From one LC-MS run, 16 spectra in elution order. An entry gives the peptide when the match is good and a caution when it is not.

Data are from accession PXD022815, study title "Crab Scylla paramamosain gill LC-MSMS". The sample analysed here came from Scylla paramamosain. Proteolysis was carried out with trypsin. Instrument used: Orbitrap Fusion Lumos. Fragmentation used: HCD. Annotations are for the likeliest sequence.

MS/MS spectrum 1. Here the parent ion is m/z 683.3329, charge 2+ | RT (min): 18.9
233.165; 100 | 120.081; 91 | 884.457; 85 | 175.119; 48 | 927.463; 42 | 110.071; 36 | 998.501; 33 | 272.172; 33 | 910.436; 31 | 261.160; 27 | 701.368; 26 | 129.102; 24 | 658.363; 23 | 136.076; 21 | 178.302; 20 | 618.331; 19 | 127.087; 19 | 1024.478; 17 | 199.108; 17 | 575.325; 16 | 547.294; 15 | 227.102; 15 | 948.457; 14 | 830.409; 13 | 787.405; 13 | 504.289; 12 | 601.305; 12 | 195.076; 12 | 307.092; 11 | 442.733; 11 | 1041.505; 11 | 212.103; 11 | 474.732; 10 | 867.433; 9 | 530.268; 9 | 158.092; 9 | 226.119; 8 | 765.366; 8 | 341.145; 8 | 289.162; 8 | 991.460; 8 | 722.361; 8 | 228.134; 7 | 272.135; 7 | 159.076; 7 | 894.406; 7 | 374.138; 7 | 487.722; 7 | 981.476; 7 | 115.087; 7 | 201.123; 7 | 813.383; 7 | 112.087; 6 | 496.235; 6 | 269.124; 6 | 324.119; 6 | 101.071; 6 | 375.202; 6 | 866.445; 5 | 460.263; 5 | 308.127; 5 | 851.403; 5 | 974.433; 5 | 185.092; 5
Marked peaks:
ion	m/z
y1 +R	175.119
y2 +N	289.162
y3 +K[Carbamyl]	460.263
y4 +S	547.294
y5 +A	618.331
y6 +M[Oxidation]	765.366
y7 +E	894.406
y8 +P	991.460
y8(2+)	496.235
b2 +FI	261.160
b3 +N	375.202
y1-NH3	158.092
y2-NH3	272.135
y4-NH3	530.268
y6-CH4SO	701.368
y7-CH4SO	830.409
y8-CH4SO	927.463
y8-NH3	974.433
y8-NH3(2+)	487.722
y9-CH4SO	1041.505
a2	233.165
int NPE	341.145
int PEM[Oxidation]	374.138
imm R-NH3	112.087
imm F	120.081
Ranking:
1) FINPEM[Oxidation]ASK[Carbamyl]NR (90%)
Mods: oxidation on M6 and carbamylation on K9
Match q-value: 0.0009
Protein: RRM domain-containing protein (O3P69_016316, A0AAW0TDN0)
Protein positions: 404-414

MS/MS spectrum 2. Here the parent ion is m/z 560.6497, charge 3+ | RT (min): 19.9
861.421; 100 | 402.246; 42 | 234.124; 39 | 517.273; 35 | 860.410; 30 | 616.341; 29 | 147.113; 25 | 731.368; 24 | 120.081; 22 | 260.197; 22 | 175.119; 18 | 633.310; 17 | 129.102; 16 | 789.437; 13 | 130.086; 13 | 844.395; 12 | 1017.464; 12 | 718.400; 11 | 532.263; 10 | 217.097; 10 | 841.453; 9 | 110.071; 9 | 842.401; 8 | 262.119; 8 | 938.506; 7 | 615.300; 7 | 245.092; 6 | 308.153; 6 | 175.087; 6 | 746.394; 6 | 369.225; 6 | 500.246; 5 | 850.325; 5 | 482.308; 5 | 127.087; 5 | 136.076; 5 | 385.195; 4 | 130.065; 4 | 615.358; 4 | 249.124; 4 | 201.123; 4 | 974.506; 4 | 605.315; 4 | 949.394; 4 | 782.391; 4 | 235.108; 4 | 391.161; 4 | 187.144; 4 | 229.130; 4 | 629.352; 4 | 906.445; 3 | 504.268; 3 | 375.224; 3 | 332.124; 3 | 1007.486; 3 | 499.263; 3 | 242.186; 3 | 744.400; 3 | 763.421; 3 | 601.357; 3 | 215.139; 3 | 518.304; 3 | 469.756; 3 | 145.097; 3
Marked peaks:
ion	m/z
y1 +R	175.119
y5	615.358
y6 +E	744.400
y7 +P	841.453
y8 +P	938.506
y8(2+)	469.756
b5	629.352
a5	601.357
imm H	110.071
Ranking:
1) LQLHHLPPEQLAQR (80%)

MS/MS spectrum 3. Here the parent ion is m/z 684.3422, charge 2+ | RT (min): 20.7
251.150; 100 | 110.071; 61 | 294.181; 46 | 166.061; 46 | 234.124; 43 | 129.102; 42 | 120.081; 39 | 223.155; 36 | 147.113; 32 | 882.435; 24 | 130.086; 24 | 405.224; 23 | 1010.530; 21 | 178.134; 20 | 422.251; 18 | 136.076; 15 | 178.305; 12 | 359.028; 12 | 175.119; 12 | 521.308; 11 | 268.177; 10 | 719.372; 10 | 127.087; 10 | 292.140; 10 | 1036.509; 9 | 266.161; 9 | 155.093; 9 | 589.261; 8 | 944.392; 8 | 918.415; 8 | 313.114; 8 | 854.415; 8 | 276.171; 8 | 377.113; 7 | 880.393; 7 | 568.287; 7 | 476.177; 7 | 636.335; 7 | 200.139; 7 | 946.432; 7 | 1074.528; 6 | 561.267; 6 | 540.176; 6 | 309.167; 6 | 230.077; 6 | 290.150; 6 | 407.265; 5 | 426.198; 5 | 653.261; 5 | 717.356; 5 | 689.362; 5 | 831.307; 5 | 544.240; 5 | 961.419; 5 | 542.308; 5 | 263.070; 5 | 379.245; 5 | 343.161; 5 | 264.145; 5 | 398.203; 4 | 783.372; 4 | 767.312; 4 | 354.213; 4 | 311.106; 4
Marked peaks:
ion	m/z
y1 +K	147.113
y2 +F	294.181
y3 +I	407.265
y4 +N	521.308
y5 +D	636.335
y6 +M[Oxidation]	783.372
y7 +Y	946.432
b2 +LH	251.150
b3 +K[Carbamyl]	422.251
b7	961.419
y1-H2O	129.102
y1-NH3	130.086
y2-H2O	276.171
y6-CH4SO	719.372
y7-CH4SO	882.435
b3-NH3	405.224
b4-NH3	568.287
b7-NH3	944.392
a2	223.155
int DN	230.077
int M[Oxidation]D	263.070
int HK[Carbamyl]	309.167
int YM[Oxidation]	311.106
int DNI	343.161
int M[Oxidation]DN	377.113
int YM[Oxidation]DN	540.176
imm H	110.071
imm F	120.081
imm Y	136.076
Ranking:
1) LHK[Carbamyl]YM[Oxidation]DNIFK (90%)
Mods: carbamylation on K3 and oxidation on M5
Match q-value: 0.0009

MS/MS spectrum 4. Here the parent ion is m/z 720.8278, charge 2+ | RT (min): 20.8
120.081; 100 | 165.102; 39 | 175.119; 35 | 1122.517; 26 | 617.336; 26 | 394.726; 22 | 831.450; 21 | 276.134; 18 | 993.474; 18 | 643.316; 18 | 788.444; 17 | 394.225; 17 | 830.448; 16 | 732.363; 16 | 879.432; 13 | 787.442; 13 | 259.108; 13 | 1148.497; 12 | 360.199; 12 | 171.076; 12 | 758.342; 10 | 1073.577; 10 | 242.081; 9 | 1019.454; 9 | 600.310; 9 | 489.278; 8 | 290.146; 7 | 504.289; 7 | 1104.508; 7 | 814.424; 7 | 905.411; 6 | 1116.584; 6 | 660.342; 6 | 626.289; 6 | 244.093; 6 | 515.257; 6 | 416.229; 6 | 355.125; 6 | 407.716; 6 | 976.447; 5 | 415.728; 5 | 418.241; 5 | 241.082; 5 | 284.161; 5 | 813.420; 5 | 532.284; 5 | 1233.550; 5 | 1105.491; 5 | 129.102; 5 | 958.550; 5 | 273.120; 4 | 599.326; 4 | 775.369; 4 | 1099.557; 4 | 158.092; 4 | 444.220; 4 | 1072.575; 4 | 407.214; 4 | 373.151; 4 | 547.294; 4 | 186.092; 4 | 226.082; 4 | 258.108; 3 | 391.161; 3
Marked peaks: none made
Ranking: none found

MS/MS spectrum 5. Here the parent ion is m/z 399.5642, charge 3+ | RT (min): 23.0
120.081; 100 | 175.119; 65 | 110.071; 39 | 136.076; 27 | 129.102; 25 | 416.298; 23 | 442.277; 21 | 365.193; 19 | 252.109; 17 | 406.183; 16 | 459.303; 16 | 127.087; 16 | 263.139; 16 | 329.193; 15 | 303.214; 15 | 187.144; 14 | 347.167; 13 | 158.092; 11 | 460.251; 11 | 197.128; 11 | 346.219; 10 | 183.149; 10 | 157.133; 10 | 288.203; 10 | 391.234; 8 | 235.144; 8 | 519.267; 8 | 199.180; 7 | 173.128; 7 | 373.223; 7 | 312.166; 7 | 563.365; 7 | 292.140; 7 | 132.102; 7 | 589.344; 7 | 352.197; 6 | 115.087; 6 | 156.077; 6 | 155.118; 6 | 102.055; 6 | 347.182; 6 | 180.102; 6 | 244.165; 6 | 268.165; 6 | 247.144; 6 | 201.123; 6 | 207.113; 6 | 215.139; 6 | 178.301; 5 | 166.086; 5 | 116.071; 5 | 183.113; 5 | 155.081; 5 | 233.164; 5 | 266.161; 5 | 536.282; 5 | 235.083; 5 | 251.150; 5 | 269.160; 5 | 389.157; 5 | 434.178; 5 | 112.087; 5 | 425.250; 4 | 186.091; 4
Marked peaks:
ion	m/z
y1 +R	175.119
y2 +K[Carbamyl]	346.219
y3 +L	459.303
b3 +KYV	391.234
y1-NH3	158.092
y2-NH3	329.193
y3-NH3	442.277
y4-NH3	589.344
b3-H2O	373.223
imm E	102.055
imm R-NH3	112.087
imm F	120.081
imm Y	136.076
Ranking:
1) KYVEAFLK[Carbamyl]R (90%)
Mods: carbamylation on K8
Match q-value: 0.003
Protein: N-myc downstream regulated (O3P69_004730, A0AAW0UAY8)
Protein positions: 210-218

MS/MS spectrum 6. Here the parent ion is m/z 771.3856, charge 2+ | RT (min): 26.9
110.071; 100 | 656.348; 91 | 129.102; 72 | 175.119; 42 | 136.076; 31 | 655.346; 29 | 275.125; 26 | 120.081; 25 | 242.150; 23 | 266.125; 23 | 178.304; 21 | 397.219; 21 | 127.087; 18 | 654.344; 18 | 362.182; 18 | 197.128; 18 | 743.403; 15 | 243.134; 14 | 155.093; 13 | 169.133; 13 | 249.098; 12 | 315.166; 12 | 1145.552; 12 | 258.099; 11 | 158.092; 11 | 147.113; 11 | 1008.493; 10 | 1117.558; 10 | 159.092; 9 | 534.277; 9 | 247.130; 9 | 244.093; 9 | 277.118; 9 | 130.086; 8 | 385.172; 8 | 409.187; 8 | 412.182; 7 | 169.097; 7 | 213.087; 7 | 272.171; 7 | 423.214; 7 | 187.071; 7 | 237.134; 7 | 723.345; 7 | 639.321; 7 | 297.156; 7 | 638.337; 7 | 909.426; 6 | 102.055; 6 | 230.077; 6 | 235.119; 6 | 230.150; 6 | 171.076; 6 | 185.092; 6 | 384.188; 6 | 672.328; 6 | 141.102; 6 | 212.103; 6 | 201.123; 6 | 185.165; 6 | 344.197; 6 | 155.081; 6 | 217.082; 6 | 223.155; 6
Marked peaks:
ion	m/z
y3 +HQL	397.219
y4 +H	534.277
b3 +KGE	315.166
b6 +NFF	723.345
b7 +W	909.426
b8 +V	1008.493
b9 +H	1145.552
y2-H2O	242.150
y2-NH3	243.134
b2-NH3	169.097
b3-H2O	297.156
b4-NH3	412.182
a9	1117.558
int NFF	409.187
int WVH	423.214
imm E	102.055
imm H	110.071
imm F	120.081
imm W	159.092
Ranking:
1) KGENFFWVHHQL (85%)
Mods: none
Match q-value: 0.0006
Protein: Tyrosinase copper-binding domain-containing protein (O3P69_015327, A0AAW0T520)
Protein positions: 233-244

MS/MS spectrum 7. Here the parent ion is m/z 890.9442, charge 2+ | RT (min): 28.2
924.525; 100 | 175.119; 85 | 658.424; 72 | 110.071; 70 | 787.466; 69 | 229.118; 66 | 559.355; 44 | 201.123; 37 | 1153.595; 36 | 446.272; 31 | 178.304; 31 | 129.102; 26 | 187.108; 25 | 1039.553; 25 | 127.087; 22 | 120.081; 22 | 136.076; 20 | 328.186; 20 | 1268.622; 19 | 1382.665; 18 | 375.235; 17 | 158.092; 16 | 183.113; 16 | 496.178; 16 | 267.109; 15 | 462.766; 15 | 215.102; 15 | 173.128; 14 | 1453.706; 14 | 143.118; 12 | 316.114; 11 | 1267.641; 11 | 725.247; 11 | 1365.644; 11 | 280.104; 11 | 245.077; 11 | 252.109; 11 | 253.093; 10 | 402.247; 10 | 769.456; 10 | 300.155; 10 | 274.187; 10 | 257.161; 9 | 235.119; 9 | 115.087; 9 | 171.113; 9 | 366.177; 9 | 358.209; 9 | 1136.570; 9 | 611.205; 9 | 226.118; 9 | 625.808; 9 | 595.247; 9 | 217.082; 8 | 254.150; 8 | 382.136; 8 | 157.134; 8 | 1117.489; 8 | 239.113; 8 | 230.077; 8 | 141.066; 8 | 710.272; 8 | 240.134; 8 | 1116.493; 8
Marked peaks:
ion	m/z
y1 +R	175.119
y2 +V	274.187
y3 +T	375.235
y4 +A	446.272
y5 +L	559.355
y6 +V	658.424
y7 +E	787.466
y8 +H	924.525
y8(2+)	462.766
y9 +D	1039.553
y10 +N	1153.595
y11 +N[Deamidated]	1268.622
y12 +N	1382.665
y13 +A	1453.706
b2 +ID	229.118
b3 +V	328.186
y1-NH3	158.092
y2-NH3	257.161
y3-NH3	358.209
y7-H2O	769.456
y10-NH3	1136.570
y11-H2O(2+)	625.808
y12-NH3	1365.644
a2	201.123
int VA-CO	143.118
int VA	171.113
int DV-CO	187.108
int DV	215.102
int NN[Deamidated]	230.077
int HE-CO	239.113
int DH	253.093
int HE	267.109
int HEV	366.177
int DHE	382.136
int NDHE	496.178
imm H	110.071
Ranking:
1) IDVANN[Deamidated]NDHEVLATVR (95%)
2) IDVAN[Deamidated]NNDHEVLATVR (5%)
Mods: deamidation on N6
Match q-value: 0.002
Protein: Hemocyanin subunit 2 (A0A0U1ZZD3)
Protein positions: 381-396

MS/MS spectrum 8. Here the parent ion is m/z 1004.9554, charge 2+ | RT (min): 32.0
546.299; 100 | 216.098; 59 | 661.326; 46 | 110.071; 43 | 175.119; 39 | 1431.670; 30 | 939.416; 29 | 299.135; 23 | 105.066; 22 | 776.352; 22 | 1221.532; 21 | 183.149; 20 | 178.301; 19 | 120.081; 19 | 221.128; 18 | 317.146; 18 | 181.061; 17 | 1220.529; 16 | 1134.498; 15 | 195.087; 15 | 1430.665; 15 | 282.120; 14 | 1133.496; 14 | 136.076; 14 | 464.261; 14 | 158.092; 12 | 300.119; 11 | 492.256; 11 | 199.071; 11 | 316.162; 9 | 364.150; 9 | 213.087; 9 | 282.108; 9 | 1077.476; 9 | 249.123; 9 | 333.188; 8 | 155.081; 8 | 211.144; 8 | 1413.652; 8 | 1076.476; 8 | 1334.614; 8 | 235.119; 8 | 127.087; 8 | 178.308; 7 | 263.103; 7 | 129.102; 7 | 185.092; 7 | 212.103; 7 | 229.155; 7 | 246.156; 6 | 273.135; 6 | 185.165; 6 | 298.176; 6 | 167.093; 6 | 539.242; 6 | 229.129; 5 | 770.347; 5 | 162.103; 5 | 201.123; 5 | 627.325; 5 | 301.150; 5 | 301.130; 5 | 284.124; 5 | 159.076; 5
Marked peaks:
ion	m/z
y1 +R	175.119
y2 +A	246.156
y3 +S	333.188
y6 +GGV	546.299
y7 +D	661.326
y8 +D	776.352
y9 +Y	939.416
y10 +H	1076.476
y11 +G	1133.496
y12 +S	1220.529
y14 +PL	1430.665
b2 +SQ	216.098
b3 +T	317.146
y1-NH3	158.092
y2-NH3	229.129
y3-NH3	316.162
b2-NH3	199.071
b3-H2O	299.135
b3-NH3	300.119
int SA	159.076
int GH-CO	167.093
int PL-CO	183.149
int DP-CO	185.092
int GH	195.087
int LS	201.123
int PL	211.144
int DP	213.087
int TF-CO	221.128
int TF	249.123
int FD	263.103
int HY-CO	273.135
int SGH	282.120
int PLS	298.176
int HY	301.130
int GGVS	301.150
int TFD	364.150
int PLSGH	492.256
imm H	110.071
imm F	120.081
imm Y	136.076
y10 iso1	1077.476
y11 iso1	1134.498
y12 iso1	1221.532
Ranking:
1) SQTFDPLSGHYDDGGVSAR (99%)
Mods: none
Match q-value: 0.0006

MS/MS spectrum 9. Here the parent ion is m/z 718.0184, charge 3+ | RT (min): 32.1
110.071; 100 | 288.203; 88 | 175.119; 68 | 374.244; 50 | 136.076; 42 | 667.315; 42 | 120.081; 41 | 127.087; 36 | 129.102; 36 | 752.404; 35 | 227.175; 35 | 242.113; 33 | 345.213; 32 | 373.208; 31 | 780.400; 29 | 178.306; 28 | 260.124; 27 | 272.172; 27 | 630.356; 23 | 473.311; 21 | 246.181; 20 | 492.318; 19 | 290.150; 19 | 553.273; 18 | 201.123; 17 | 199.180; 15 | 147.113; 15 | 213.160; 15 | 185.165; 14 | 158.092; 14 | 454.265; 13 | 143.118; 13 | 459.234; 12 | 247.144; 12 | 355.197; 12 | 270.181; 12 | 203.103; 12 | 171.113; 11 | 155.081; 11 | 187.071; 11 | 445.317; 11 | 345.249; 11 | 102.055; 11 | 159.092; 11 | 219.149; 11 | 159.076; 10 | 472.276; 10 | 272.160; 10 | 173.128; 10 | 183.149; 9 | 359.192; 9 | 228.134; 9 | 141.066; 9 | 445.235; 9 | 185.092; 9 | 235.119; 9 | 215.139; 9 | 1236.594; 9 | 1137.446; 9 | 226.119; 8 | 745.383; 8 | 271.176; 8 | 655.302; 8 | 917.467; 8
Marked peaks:
ion	m/z
y1 +R	175.119
y2 +I	288.203
y6	630.356
y7 +D	745.383
b2 +PS	185.092
b5 +RPD	553.273
b6 +N	667.315
b7 +I	780.400
b8(2+) +H	459.234
y1-NH3	158.092
y2-NH3	271.176
a7	752.404
int GVA	228.134
imm E	102.055
imm H	110.071
imm F	120.081
Ranking:
1) PSRPDNIHFEDVDGVADIR (99%)
Mods: none
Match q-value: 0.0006
Protein: Tyrosinase copper-binding domain-containing protein (O3P69_015327, A0AAW0T520)
Protein positions: 286-304

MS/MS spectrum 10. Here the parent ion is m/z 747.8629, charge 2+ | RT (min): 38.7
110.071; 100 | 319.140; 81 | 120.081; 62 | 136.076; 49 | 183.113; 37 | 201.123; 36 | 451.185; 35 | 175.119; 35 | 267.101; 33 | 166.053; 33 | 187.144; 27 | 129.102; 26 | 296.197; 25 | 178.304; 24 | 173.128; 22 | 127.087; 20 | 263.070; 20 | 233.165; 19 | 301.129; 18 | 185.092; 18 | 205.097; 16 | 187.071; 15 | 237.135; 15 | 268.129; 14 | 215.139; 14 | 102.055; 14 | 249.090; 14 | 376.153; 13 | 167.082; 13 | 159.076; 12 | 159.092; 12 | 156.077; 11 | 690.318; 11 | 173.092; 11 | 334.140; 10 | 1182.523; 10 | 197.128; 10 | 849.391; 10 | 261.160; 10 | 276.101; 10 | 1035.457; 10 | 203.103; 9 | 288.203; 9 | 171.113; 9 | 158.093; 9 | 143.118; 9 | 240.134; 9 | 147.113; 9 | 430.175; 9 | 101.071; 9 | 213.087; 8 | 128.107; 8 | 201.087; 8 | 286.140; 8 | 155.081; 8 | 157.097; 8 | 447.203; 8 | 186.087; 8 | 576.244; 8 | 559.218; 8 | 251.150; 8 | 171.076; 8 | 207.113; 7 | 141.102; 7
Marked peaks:
ion	m/z
y2 +HY	319.140
y7	690.318
b2 +VT	201.123
y2-H2O	301.129
b2-H2O	183.113
b3-H2O	296.197
a2	173.128
int AGG	186.087
int FGE	334.140
imm E	102.055
imm H	110.071
imm F	120.081
imm Y	136.076
Ranking:
1) VTIFGESAGGASVHY (60%)

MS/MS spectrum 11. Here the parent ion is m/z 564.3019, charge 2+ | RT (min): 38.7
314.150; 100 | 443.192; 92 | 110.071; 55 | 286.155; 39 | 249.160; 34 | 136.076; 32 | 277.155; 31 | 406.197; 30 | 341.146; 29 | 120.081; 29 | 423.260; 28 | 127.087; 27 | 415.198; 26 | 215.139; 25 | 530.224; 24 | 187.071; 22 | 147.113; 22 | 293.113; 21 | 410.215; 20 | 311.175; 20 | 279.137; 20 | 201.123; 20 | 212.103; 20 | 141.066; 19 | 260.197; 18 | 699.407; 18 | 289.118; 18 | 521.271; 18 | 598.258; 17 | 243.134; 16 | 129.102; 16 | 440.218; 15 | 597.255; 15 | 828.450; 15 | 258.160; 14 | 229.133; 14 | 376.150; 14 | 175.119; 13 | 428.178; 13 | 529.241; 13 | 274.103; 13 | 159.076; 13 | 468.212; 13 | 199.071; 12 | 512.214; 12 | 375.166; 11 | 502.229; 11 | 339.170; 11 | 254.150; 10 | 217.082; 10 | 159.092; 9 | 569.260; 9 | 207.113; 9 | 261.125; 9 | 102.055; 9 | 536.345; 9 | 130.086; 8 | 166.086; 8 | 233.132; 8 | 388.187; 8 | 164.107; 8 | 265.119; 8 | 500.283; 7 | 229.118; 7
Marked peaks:
ion	m/z
y1 +K	147.113
y2 +I	260.197
y3 +Y	423.260
y4 +I	536.345
y5 +Y	699.407
y6 +E	828.450
b2 +AD	187.071
y1-H2O	129.102
y1-NH3	130.086
a2	159.076
imm E	102.055
imm Y	136.076
Ranking:
1) ADLEYIYIK (90%)
Mods: none
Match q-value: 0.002
Protein: Basement membrane-specific heparan sulfate proteoglycan core protein (O3P69_003490, A0AAW0UMJ9)
Protein positions: 559-567

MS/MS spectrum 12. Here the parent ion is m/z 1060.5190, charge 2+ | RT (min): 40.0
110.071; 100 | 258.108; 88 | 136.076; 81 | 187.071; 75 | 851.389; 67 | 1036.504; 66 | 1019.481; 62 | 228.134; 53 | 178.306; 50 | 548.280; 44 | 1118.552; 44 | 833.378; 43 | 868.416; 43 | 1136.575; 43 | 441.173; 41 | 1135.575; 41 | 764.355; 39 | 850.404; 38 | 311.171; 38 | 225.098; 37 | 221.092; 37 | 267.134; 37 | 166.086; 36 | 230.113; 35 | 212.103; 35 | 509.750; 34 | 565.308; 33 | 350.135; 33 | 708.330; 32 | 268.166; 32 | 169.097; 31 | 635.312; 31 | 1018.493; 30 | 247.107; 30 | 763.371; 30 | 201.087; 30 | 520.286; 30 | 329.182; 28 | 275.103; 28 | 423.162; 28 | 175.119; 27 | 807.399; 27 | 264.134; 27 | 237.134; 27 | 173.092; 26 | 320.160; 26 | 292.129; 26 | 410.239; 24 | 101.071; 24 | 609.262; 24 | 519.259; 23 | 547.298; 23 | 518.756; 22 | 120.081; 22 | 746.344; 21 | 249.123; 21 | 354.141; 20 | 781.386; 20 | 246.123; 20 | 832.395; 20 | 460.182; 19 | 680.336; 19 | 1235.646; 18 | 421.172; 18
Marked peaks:
ion	m/z
y1 +F	166.086
y2 +T	267.134
b2 +QT	230.113
b3 +V	329.182
b5 +VH	565.308
b7 +SE	781.386
b8 +S	868.416
b10 +PA	1036.504
b10(2+)	518.756
b11 +V	1135.575
y2-H2O	249.123
y3-H2O	320.160
b2-H2O	212.103
b3-H2O	311.171
b4-H2O	410.239
b5-H2O	547.298
b5-NH3	548.280
b6-NH3	635.312
b7-NH3	764.355
b8-H2O	850.404
b8-NH3	851.389
b10-H2O	1018.493
b10-NH3	1019.481
b10-H2O(2+)	509.750
b11-NH3	1118.552
a1	101.071
int PA	169.097
int AT	173.092
int GE	187.071
int EA	201.087
int YG	221.092
int HS	225.098
int VQ	228.134
int VH	237.134
int GEA	258.108
int QY-CO	264.134
int PAV	268.166
int QY	292.129
int YGE	350.135
int HSE	354.141
int YGEA	421.172
int HSES	441.173
imm H	110.071
imm F	120.081
imm Y	136.076
b10(2+) iso1	519.259
b11 iso1	1136.575
Ranking:
1) QTVVHSESPAVVQYGEAATF (99%)
Mods: none
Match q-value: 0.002
Protein: Ig-like domain-containing protein (O3P69_007661, A0AAW0UZC0)
Protein positions: 205-224

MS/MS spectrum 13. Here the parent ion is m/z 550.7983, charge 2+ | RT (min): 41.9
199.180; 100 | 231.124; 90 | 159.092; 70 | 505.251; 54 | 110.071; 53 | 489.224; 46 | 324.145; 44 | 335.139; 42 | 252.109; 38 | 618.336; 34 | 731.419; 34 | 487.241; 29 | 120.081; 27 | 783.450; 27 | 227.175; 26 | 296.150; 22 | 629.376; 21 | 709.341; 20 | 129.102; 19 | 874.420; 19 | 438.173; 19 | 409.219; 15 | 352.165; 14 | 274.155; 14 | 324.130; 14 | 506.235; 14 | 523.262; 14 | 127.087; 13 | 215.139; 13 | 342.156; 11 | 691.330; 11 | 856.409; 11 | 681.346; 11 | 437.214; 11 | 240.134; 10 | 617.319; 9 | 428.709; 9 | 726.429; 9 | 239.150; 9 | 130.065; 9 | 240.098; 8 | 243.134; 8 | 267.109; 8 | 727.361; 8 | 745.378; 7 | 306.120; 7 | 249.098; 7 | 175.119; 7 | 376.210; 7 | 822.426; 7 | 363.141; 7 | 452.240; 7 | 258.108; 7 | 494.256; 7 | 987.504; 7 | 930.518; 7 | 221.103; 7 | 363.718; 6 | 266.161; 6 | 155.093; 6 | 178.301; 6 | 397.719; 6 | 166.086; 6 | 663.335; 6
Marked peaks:
ion	m/z
y1 +F	166.086
y2 +W	352.165
y3 +H	489.224
y4 +K	617.319
y5 +Q	745.378
y6 +E	874.420
y7 +L	987.504
y7(2+)	494.256
b2 +LL	227.175
y6-H2O	856.409
y6-H2O(2+)	428.709
b6-H2O	731.419
a2	199.180
int KHW	452.240
int EQKH	523.262
imm H	110.071
imm F	120.081
imm W	159.092
Ranking:
1) LLEQKHWF (99%)
Mods: none
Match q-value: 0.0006

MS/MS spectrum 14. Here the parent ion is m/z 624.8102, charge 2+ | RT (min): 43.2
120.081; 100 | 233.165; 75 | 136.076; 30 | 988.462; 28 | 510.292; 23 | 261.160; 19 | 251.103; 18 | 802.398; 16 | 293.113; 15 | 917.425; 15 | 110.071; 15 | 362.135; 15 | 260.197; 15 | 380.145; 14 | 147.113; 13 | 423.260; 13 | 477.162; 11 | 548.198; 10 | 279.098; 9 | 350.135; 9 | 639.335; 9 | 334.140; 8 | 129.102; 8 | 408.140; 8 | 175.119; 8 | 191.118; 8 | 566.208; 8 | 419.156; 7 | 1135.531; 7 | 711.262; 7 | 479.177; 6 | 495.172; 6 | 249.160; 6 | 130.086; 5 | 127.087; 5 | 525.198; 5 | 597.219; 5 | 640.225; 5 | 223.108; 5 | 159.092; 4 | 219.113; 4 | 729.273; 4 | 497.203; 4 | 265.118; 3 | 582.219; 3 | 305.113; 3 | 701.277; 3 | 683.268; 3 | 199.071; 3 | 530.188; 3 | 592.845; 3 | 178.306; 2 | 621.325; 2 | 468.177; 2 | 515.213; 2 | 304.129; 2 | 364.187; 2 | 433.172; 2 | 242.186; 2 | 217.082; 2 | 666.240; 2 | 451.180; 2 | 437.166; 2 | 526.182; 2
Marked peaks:
ion	m/z
y1 +K	147.113
y2 +I	260.197
y3 +Y	423.260
y4 +S	510.292
y5 +E	639.335
y6 +Y	802.398
y7 +D	917.425
y8 +A	988.462
y9 +F	1135.531
b2 +LF	261.160
y1-H2O	129.102
y1-NH3	130.086
y2-H2O	242.186
y5-H2O	621.325
a2	233.165
int FA-CO	191.118
int ES-H2O	199.071
int ES	217.082
int FA	219.113
int SY-CO	223.108
int SY	251.103
int YE-CO	265.118
int DY	279.098
int YE	293.113
int FAD	334.140
int ADY	350.135
int YES-H2O	362.135
int SYI	364.187
int YES	380.145
int DYE	408.140
int ADYE	479.177
int DYES	495.172
int FADY	497.203
imm F	120.081
imm Y	136.076
Ranking:
1) LFADYESYIK (99%)
Mods: none
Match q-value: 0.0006
Protein: Alpha-1,4 glucan phosphorylase (O3P69_009645, A0AAW0SUC6)
Protein positions: 774-783

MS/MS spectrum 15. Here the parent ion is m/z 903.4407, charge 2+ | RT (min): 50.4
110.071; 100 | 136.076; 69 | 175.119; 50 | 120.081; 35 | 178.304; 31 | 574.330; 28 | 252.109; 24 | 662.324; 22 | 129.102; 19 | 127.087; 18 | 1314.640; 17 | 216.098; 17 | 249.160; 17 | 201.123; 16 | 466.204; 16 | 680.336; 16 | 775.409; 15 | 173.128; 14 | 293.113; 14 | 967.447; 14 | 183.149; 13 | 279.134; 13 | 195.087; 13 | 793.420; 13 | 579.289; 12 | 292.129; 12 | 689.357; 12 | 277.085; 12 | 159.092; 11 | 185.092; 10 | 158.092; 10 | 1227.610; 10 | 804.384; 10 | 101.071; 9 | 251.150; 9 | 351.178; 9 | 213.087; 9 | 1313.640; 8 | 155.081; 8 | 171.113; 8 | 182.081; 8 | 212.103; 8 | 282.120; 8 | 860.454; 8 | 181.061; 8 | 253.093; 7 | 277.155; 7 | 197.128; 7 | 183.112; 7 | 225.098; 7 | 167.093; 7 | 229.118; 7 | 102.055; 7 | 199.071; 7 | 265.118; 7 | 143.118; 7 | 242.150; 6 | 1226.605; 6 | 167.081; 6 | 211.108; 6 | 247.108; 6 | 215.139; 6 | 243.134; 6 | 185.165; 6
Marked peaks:
ion	m/z
y1 +Y	182.081
b3 +GGH	252.109
b4 +V	351.178
b5 +D	466.204
b6 +L	579.289
b7 +T	680.336
b8 +I	793.420
y2-H2O	292.129
y2-NH3	293.113
b7-H2O	662.324
b8-H2O	775.409
b16-NH3(2+)	804.384
int LGA	242.150
imm Q	101.071
imm E	102.055
imm H	110.071
imm Y	136.076
Ranking:
1) GGHVDLTILGAM[Oxidation]EVSQY (90%)
Mods: oxidation on M12
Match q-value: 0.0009
Protein: 3-oxoacid CoA-transferase (O3P69_010005, A0AAW0SNW3)
Protein positions: 1112-1128

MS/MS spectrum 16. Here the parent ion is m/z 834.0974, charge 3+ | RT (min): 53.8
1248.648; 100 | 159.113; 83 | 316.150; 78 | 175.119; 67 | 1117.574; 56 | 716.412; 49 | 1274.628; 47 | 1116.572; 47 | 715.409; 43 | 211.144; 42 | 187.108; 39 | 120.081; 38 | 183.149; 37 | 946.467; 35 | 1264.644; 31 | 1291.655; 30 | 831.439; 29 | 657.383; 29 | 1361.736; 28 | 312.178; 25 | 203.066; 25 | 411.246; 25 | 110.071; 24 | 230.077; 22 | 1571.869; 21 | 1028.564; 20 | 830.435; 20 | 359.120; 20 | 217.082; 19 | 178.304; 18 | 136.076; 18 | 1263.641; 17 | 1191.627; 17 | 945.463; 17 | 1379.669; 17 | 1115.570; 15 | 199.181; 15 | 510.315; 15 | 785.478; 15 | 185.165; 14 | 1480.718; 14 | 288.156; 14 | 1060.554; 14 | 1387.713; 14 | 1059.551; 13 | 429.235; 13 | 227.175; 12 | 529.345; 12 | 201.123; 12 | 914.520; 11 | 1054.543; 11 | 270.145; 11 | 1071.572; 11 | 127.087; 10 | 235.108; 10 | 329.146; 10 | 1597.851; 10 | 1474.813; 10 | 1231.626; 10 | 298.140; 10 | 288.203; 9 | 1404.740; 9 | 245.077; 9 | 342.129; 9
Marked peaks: none made
Ranking: not identified